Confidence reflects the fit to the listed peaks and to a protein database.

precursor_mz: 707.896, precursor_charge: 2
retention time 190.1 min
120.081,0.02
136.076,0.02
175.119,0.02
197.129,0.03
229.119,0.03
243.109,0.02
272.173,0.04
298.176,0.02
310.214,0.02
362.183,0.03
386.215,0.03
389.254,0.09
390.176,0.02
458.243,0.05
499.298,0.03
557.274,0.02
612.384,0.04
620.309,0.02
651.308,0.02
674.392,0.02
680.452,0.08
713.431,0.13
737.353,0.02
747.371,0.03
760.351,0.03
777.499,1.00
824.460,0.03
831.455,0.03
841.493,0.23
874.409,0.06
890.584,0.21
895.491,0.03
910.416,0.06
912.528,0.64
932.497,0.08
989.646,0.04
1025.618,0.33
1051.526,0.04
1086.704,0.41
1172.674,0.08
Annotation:
- 175.119: y1 +R
- 272.173: y2 +P
- 386.215: y3 +N
- 499.298: y4 +L
- 612.384: y5 +L
- 713.431: y6 +T
- 841.493: y7 +Q
- 912.528: y8 +A
- 1025.618: y9 +L
- 1172.674: y10 +F
- 243.109: b3 +GAN
- 390.176: b4 +F
- 824.460: y7-17
- 895.491: y8-17
- 557.274: b6-17
- 362.183: a4
- 120.081: imm(F)
Call: GANFLAQTLLNPR [confident, 99%]
Elemental formula: C63H103N19O18; Calculated monoisotopic mass: 1413.7728 Da; Explained intensity: 42%; Cleavages seen: 10 of 12; Measured neutral mass: 1413.777 Da; Order not fixed by the main ion series: G1-N3

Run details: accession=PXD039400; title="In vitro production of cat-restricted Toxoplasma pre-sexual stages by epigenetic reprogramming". Species in the dataset: Homo sapiens and Toxoplasma gondii RH. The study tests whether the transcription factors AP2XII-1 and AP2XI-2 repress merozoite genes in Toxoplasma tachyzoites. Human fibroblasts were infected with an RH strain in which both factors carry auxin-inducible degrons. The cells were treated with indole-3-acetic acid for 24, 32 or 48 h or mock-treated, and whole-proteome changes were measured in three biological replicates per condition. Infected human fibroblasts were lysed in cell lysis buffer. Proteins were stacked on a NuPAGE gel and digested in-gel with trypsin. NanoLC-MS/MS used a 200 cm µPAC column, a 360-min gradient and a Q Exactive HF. Sample details: strain: RH AP2XII-1 mAID / AP2XI-2 mAID; material: infected human foreskin fibroblast cells; genotype: AP2XII-1 and AP2XI-2 conditional double knockdown (auxin-inducible degron); treatment: indole-3-acetic acid (AP2 depletion); time: 48 h; medium: DMEM with 10% fetal bovine serum. The proteins underwent trypsin digestion. The data come from Q Exactive HF.